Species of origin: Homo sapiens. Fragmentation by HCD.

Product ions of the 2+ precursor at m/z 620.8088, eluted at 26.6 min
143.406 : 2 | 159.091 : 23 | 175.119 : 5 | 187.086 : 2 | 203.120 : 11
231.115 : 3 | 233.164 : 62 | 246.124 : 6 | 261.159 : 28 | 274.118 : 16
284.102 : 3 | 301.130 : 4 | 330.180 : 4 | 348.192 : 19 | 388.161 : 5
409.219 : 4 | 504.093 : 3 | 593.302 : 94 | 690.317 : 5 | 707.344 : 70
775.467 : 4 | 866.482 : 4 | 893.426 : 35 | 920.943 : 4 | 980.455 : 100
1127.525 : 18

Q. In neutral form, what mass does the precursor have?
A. Taking the proton mass 1.00728 off the m/z and then multiplying by 2 gives 1239.603 Da.

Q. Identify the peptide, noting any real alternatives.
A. {"LFSWNPSYAR": 0.99}

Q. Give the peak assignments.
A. 159.091 [immonium W], 175.119 [y1], 233.164 [a2], 246.124 [internal SW-CO], 261.159 [b2], 274.118 [internal SW], 301.130 [internal WN], 330.180 [b3-H2O], 348.192 [b3], 388.161 [internal SWN], 409.219 [y3], 593.302 [y5], 690.317 [y6-NH3], 707.344 [y6], 893.426 [y7], 980.455 [y8], 1127.525 [y9]

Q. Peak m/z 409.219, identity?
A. That peak, m/z 409.219, is y3: the last 3 residues (YAR), charge 1+.

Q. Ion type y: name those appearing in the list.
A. y1, y3, y5, y6, y7, y8 and y9.

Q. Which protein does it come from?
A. Lactadherin (MFGE8, Q08431), residues 259 to 268.